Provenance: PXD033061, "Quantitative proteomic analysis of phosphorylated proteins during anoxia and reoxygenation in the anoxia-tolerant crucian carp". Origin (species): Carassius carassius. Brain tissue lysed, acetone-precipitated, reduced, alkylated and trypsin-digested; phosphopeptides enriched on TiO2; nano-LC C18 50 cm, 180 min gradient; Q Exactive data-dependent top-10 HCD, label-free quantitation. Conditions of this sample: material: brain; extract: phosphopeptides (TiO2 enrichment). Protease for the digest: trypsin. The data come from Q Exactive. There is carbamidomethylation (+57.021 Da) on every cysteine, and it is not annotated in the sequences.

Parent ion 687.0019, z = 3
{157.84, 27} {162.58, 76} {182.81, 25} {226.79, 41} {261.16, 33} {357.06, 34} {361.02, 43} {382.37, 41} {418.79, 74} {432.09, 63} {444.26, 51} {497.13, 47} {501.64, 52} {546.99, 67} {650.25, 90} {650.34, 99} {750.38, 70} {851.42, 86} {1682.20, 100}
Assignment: SRNYLTVDQMTDFINNK [0.60]
Explained peaks:
{157.84, 27}(unassigned) {162.58, 76}(unassigned) {182.81, 25}(unassigned) {226.79, 41}(unassigned) {261.16, 33}(y2) {357.06, 34}(unassigned) {361.02, 43}(unassigned) {382.37, 41}(unassigned) {418.79, 74}(unassigned) {432.09, 63}(unassigned) {444.26, 51}(unassigned) {497.13, 47}(unassigned) {501.64, 52}(unassigned) {546.99, 67}(unassigned) {650.25, 90}(unassigned) {650.34, 99}(unassigned) {750.38, 70}(y6) {851.42, 86}(y7) {1682.20, 100}(unassigned)